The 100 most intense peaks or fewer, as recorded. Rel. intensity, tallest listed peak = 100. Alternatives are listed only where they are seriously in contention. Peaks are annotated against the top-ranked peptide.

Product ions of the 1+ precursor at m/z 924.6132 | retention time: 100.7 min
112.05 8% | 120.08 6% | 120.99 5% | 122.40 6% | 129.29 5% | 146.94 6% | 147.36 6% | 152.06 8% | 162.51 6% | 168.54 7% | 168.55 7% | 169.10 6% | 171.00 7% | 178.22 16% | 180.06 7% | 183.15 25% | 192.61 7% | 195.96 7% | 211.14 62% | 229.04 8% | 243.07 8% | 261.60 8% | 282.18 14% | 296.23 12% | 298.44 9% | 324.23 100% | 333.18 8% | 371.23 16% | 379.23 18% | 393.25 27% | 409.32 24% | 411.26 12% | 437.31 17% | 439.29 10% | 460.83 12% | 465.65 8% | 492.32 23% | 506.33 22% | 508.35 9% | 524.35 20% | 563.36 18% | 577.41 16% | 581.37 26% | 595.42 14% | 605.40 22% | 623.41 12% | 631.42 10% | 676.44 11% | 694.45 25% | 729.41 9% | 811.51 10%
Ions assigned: 811.51 is y8 | 211.14 is b2 +LP | 324.23 is b3 +L | 437.31 is b4 +I | 524.35 is b5 +S | 623.41 is b6 +V | 694.45 is b7 +A | 506.33 is b5-H2O | 605.40 is b6-H2O | 676.44 is b7-H2O | 183.15 is a2 | 296.23 is a3 | 409.32 is a4 | 595.42 is a6 | 371.23 is internal ISVA | 411.26 is internal PLIS | 581.37 is internal PLISVA
Hits:
1. LPLISVALV - high, 98%
Chemical formula: C45H81N9O11
Theoretical neutral mass: 923.6056 Da
Precursor error: +0.4 ppm
Matched intensity: 56%
Backbone bonds with an ion: 7 of 8
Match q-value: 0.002
Protein match: Ethylmalonyl-CoA decarboxylase (ECHDC1, Q9NTX5)
Location: 146-154
Organism: Homo sapiens

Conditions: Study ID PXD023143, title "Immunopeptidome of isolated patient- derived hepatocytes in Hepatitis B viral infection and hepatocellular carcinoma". Sample from Homo sapiens. Conditions of this sample: extract: HLA-I bound peptides (immunoprecipitation). The analysis was done without digesting the sample with a protease. MS2 spectra: HCD, acquired on Orbitrap Fusion Lumos.